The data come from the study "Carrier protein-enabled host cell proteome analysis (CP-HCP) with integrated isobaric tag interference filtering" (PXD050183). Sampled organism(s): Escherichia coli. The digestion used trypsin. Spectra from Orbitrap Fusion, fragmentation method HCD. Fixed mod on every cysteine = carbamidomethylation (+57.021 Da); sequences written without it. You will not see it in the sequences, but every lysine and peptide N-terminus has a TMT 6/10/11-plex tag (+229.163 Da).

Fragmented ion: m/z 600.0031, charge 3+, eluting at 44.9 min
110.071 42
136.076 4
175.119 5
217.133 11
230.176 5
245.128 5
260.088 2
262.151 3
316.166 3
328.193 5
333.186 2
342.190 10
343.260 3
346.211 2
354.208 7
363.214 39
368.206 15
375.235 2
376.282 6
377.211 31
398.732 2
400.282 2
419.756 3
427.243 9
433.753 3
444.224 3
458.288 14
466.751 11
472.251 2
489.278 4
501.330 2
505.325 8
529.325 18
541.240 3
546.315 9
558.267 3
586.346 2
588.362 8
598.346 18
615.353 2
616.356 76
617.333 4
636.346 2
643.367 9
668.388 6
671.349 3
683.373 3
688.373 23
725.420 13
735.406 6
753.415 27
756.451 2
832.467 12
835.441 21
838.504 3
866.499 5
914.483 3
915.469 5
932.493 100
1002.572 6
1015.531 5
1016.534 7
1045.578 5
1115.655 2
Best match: IDASHLPFAQNISR (very high)
Modifications: only the fixed ones
Precursor error: +7.7 ppm
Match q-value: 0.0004
Protein match: D-tagatose-1,6-bisphosphate aldolase subunit GatY (gatY, Q8X4R2)
Position in protein: 103-116
Taxon: Escherichia coli
Assignments:
110.071 42 immonium H
136.076 4 unknown
175.119 5 y1
217.133 11 unknown
230.176 5 unknown
245.128 5 y2-NH3
260.088 2 unknown
262.151 3 y2
316.166 3 internal PFA
328.193 5 unknown
333.186 2 unknown
342.190 10 unknown
343.260 3 b1
346.211 2 unknown
354.208 7 unknown
363.214 39 unknown
368.206 15 b5-H2O^2
375.235 2 y3
376.282 6 unknown
377.211 31 b5^2
398.732 2 unknown
400.282 2 unknown
419.756 3 unknown
427.243 9 unknown
433.753 3 b6^2
444.224 3 internal PFAQ
458.288 14 b2
466.751 11 y8^2
472.251 2 y4-NH3
489.278 4 y4
501.330 2 a3
505.325 8 unknown
529.325 18 b3
541.240 3 unknown
546.315 9 unknown
558.267 3 internal PFAQN
586.346 2 unknown
588.362 8 unknown
598.346 18 b4-H2O
615.353 2 unknown
616.356 76 b4
617.333 4 y5
636.346 2 unknown
643.367 9 unknown
668.388 6 unknown
671.349 3 y6-NH3
683.373 3 unknown
688.373 23 y6
725.420 13 unknown
735.406 6 b5-H2O
753.415 27 b5
756.451 2 unknown
832.467 12 unknown
835.441 21 y7
838.504 3 a6
866.499 5 b6
914.483 3 y8-H2O
915.469 5 y8-NH3
932.493 100 y8
1002.572 6 unknown
1015.531 5 unknown
1016.534 7 unknown
1045.578 5 y9
1115.655 2 unknown